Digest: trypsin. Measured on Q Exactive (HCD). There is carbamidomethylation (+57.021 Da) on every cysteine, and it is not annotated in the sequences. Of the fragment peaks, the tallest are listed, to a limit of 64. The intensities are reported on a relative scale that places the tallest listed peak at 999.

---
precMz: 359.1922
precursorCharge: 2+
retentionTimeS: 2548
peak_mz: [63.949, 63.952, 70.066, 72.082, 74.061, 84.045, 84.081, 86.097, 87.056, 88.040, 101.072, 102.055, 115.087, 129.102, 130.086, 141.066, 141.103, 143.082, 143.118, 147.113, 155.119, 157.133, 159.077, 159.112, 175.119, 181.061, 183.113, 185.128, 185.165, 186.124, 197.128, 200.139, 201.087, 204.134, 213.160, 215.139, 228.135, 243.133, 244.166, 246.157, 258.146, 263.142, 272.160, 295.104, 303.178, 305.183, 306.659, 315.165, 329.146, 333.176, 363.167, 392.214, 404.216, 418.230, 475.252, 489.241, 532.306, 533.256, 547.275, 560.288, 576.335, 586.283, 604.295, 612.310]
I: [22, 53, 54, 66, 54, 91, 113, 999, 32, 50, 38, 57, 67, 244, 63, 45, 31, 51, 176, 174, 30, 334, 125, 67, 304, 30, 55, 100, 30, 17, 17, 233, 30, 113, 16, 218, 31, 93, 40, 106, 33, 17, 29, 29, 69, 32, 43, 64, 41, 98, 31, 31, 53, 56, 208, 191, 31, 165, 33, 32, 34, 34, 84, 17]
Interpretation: IADAAEK
Certainty: probable, 85%
Could also be: other (unlikely, 15%)
Mods: none
Elemental formula: C30H52N8O12
Monoisotopic mass: 716.3705 Da
Precursor mass error: -0.9 ppm
Backbone bonds with an ion: 4 of 6
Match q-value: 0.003
Observed mass: 716.370 Da
Order not fixed by the main ion series: A4-E6
Fragment ions:
147.113 → y1
418.230 → y4
533.256 → y5
604.295 → y6
185.128 → b2
129.102 → y1-18
130.086 → y1-17
258.146 → y2-18
586.283 → y6-18
157.133 → a2
272.160 → a3
329.146 → internal-ADAA
84.045 → Imm-E-18
84.081 → Imm-K-17
86.097 → Imm-L/I
88.040 → Imm-D
102.055 → Imm-E